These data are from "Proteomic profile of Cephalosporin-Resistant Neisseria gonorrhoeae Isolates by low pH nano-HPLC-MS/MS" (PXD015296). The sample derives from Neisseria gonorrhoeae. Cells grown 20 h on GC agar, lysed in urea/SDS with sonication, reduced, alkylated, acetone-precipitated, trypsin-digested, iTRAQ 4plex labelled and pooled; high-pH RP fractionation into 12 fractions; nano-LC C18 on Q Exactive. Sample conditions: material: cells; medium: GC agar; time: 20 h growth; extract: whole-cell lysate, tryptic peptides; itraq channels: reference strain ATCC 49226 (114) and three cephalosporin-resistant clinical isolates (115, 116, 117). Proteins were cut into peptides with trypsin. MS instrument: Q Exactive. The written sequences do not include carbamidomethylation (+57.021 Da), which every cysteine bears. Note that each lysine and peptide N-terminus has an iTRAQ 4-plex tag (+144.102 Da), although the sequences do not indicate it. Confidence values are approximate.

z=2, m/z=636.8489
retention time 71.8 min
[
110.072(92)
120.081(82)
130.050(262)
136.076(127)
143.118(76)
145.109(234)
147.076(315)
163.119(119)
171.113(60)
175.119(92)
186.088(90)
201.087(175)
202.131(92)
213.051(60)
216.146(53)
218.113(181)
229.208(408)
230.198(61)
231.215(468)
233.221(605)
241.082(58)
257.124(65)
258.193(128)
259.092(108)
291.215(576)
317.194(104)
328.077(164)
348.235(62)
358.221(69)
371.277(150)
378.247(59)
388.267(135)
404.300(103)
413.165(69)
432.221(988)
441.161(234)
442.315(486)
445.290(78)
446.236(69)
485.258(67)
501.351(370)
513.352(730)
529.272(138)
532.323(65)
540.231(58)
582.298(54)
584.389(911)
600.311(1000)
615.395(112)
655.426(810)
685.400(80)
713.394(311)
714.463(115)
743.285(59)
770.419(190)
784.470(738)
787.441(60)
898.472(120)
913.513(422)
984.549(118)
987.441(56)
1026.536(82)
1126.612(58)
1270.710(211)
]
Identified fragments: {"147.08": "y1 +Q", "218.11": "y2 +A", "258.19": "b1 +L", "371.28": "b2 +L", "442.32": "b3 +A", "513.35": "b4 +A", "584.39": "b5 +A", "655.43": "b6 +A", "784.47": "b7 +E", "913.51": "b8 +E", "984.55": "b9 +A", "130.05": "y1-NH3", "201.09": "y2-NH3", "230.20": "a1", "145.11": "intact tag"}
ID: LLAAAAEEAAAQ, probability 0.99
Chemical formula: C52[13C]3H93N14[15N]O19 | Theoretical neutral mass: 1271.6843 Da | Error: -0.8 ppm | Share of listed intensity explained: 40% | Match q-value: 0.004 | Source protein: Small ribosomal subunit protein bS6 (rpsF, A0AB74EEX9) | Species: Neisseria gonorrhoeae | Specificity: one end was not made by the enzyme